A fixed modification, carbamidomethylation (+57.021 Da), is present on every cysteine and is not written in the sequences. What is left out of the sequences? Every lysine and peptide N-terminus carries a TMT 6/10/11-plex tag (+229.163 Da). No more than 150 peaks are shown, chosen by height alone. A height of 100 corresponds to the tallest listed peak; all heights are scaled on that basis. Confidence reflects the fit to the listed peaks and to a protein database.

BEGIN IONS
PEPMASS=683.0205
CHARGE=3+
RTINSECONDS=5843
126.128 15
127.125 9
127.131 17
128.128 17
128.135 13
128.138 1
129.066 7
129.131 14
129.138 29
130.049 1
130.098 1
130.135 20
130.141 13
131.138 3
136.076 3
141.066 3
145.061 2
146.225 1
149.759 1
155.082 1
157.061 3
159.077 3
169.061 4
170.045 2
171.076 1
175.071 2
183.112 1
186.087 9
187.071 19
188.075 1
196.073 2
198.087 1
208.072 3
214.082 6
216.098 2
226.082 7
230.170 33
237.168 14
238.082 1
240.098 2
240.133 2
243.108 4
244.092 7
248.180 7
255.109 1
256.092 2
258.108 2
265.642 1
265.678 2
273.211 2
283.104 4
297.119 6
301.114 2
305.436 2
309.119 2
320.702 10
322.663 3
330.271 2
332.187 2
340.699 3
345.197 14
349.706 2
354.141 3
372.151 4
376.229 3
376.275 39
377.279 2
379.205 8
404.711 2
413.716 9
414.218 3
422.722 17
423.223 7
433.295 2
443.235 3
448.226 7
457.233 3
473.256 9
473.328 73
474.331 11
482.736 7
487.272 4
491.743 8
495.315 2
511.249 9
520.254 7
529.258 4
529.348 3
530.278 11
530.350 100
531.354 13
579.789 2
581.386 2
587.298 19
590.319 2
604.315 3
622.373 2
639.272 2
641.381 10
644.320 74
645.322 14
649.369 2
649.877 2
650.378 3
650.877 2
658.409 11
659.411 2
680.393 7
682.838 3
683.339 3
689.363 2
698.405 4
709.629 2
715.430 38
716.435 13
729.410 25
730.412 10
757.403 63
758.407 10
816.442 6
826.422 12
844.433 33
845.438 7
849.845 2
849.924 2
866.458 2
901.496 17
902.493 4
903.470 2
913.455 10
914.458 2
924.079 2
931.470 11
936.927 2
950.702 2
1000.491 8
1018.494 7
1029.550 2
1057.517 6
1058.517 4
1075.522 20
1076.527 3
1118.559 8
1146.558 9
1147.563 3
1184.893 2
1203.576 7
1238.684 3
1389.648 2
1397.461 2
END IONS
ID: N[+0.9840]QGGGLSSSGAGEGQGPK
Probability correct: 99%
Calculated monoisotopic mass: 2046.0384 Da
Precursor error: +0.6 ppm
Share of listed intensity explained: 81%
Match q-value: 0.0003
From protein: Bifunctional glutamate/proline--tRNA ligase (EPRS1, P07814)
Position in protein: 992-1009
Stretches of unproven order: none
Ions assigned: 530.350 is y_3+ | 644.320 is b_5+ | 473.328 is y_2+ | 757.403 is b_6+ | 376.275 is y_1+ | 715.430 is y_5+ | 844.433 is b_7+ | 230.170 is whole tag | 129.138 is reporter | 729.410 is a_6+ | 130.135 is reporter | 1075.522 is b_10+ | 187.071 is int GE | 587.298 is b_4+ | 901.496 is y_7+ | 128.128 is reporter | 127.131 is reporter | 126.128 is reporter | 645.322 is b_5+ isotope | 237.168 is y_2++ | 345.197 is b_1+ | 129.131 is reporter | 531.354 is y_3+ isotope | 128.135 is reporter | 130.141 is reporter | 716.435 is y_5+ isotope | 826.422 is b_7-H2O+ | 931.470 is b_8+ | 474.331 is y_2+ isotope | 658.409 is y_4+ | 530.278 is b_3+ | 913.455 is b_8-H2O+ | 758.407 is b_6+ isotope | 730.412 is a_6+ isotope | 641.381 is y_4-NH3+ | 473.256 is b_2+ | 127.125 is reporter | 1146.558 is b_11+ | 186.087 is int QG | 1118.559 is a_11+ | 1000.491 is b_9-H2O+ | 244.092 is int GEG | 845.438 is b_7+ isotope | 226.082 is int GEG-H2O | 1018.494 is b_9+ | 1203.576 is b_12+ | 129.066 is int GA | 1057.517 is b_10-H2O+ | 816.442 is a_7+ | 243.108 is int QGG | 698.405 is y_5-NH3+ | 902.493 is y_7+ isotope | 372.151 is int GEGQ | 169.061 is int GE-H2O | 1058.517 is b_10-H2O+ isotope | 131.138 is reporter | 157.061 is int SS-H2O | 1076.527 is b_10+ isotope | 159.077 is int GE-CO | 1147.563 is b_11+ isotope | 258.108 is int AGE | 914.458 is b_8-H2O+ isotope | 1389.648 is b_14+ | 903.470 is a_8+ | 377.279 is y_1+ isotope | 1029.550 is y_9+ | 216.098 is int SGA | 145.061 is int SG | 175.071 is int SS | 265.678 is y_3++ | 240.098 is int AGE-H2O | 659.411 is y_4+ isotope | 349.706 is y_5-NH3++ | 188.075 is int GE isotope | 155.082 is int GP | 198.087 is int SGA-H2O | 128.138 is reporter

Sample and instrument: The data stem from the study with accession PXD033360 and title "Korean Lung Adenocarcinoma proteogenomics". The sample was obtained from Homo sapiens. The sample was digested using trypsin. Acquired on Q Exactive with HCD.